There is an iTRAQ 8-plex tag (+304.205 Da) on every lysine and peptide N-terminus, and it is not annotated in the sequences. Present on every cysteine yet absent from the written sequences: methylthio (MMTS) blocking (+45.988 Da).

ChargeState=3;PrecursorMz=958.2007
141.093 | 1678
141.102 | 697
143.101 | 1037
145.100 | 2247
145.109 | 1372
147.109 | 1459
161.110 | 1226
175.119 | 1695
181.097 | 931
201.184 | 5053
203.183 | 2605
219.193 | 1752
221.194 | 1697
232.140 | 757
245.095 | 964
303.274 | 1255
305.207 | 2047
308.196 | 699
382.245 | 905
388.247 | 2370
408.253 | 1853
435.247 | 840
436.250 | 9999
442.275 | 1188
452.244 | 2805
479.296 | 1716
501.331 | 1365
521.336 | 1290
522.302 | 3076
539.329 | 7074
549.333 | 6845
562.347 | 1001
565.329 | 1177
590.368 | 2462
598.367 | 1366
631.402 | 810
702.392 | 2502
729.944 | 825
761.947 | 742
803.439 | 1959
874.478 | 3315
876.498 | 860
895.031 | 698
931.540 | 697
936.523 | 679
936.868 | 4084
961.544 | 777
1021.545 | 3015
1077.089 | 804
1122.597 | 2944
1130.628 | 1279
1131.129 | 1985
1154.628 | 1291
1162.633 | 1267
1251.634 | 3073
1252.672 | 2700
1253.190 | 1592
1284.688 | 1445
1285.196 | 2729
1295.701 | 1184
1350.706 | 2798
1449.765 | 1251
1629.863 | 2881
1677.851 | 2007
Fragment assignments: 175.12 y1, 232.14 y2, 308.20 int(PPL), 442.28 y4, 452.24 b1, 501.33 b2-CH4SO, 522.30 y5-NH3, 539.33 y5, 565.33 b2, 598.37 b5++, 631.40 int(PTK), 702.39 y6, 761.95 b8++, 803.44 y7, 874.48 y8, 936.87 p-CH4SO+++, 1021.55 y9, 1077.09 b14-H2O++, 1122.60 y10, 1154.63 y18++, 1251.63 y11, 1350.71 y12, 1449.77 y13, 1677.85 y15
Leading candidate: M[+15.9949]IPTKPMVVETFATYPPLGR, probability 55%; or MIPTKPM[+15.9949]VVETFATYPPLGR, probability 45%
Localization is not certain.
Precursor neutral mass: 2871.580 Da

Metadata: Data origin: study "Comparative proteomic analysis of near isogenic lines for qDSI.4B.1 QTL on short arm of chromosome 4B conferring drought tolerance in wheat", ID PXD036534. The sample analysed here came from Triticum aestivum. Near-isogenic wheat lines differing at the drought tolerance QTL qDSI.4B.1 on chromosome 4BS (tolerant versus susceptible isolines) were grown under well-watered or drought stress conditions, and flag leaves were sampled 7 days after anthesis. Leaf proteomes were compared by iTRAQ 8-plex labelling to find proteins behind the tolerance, with three biological replicates. Sample conditions: strain: near-isogenic line pair qDSI.4B.1-8; material: flag leaf; time: 7 days after anthesis; fraction: 8. The enzyme used for digestion was trypsin. MS/MS acquired on Q Exactive HF.